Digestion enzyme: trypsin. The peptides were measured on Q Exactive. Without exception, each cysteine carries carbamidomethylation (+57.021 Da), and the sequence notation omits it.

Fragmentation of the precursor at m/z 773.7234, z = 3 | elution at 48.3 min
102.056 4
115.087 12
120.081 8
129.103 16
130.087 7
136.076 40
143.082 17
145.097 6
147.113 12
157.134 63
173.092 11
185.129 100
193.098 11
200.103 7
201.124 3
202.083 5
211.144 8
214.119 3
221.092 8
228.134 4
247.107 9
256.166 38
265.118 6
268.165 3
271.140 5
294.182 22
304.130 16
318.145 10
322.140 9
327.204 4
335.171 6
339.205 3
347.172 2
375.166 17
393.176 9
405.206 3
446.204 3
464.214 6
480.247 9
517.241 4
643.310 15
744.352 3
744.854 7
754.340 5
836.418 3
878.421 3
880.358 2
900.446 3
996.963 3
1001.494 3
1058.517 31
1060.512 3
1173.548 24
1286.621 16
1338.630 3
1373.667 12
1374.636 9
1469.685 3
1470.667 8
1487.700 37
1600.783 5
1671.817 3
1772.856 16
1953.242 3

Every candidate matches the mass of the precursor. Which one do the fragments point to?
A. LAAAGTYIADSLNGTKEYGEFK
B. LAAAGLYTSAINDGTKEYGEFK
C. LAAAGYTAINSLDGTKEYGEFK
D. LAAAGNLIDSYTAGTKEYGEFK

The peptide is LAAAGYTAINSLDGTKEYGEFK (C). Matched b and y fragment ions: 15 for A, 12 for B, 19 for C and 11 for D.

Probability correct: 0.99
Assignments:
185.129 b2
157.134 a2
136.076 Y immonium
256.166 b3
1487.700 y13
1058.517 y9
1173.548 y10
294.182 y2
143.082 internal AA
1772.856 y16
1286.621 y11
129.103 y1-H2O
304.130 internal GYT-H2O
643.310 y5
115.087 internal AA-CO
1373.667 y12
147.113 y1
193.098 internal GY-CO
173.092 internal TA
393.176 internal AGYT
322.140 internal GYT
247.107 internal YT-H2O
480.247 y4
221.092 internal GY
120.081 F immonium
1470.667 y13-NH3
200.103 internal AAG
130.087 y1-NH3
145.097 internal TA-CO
265.118 internal YT
1600.783 y14
202.083 internal NS
271.140 internal AAAG
754.340 y6-H2O
102.056 E immonium
228.134 internal IN
327.204 b4
900.446 y7
1671.817 y15
201.124 internal SL
744.352 y13 2+
878.421 y16-NH3 2+
1001.494 y8
836.418 y15 2+
214.119 internal AAA
1469.685 y13-H2O